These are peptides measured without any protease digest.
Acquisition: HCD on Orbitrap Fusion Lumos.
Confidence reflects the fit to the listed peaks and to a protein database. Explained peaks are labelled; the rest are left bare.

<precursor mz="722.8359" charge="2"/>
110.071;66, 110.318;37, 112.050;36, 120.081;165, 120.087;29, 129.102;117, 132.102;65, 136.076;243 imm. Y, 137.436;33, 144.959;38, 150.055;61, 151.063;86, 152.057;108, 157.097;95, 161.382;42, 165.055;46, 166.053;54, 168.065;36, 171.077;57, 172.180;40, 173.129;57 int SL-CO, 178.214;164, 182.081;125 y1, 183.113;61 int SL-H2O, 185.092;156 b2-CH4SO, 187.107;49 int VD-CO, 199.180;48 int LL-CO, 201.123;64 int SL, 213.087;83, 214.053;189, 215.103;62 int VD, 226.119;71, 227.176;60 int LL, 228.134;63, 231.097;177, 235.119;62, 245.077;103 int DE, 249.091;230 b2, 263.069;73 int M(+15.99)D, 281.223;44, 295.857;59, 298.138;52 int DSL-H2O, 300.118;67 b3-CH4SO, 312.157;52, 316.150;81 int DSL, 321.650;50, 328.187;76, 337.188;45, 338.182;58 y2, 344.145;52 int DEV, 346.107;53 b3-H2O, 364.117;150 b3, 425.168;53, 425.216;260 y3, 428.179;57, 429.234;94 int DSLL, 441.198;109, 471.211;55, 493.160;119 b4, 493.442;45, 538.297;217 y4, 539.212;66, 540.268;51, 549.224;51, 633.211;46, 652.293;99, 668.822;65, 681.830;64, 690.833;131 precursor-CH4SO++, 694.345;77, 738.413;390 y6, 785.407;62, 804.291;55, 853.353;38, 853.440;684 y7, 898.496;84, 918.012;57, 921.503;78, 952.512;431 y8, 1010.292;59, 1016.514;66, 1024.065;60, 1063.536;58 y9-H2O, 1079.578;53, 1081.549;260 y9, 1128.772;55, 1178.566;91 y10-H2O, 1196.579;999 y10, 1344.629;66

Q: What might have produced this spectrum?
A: TM(+15.99)DEVDSLLSRY
Posterior probability: 0.99
Alternatives: none found

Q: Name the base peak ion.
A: Assignment for m/z 1196.579: y10, i.e. the last 10 residues (DEVDSLLSRY), charge 1+.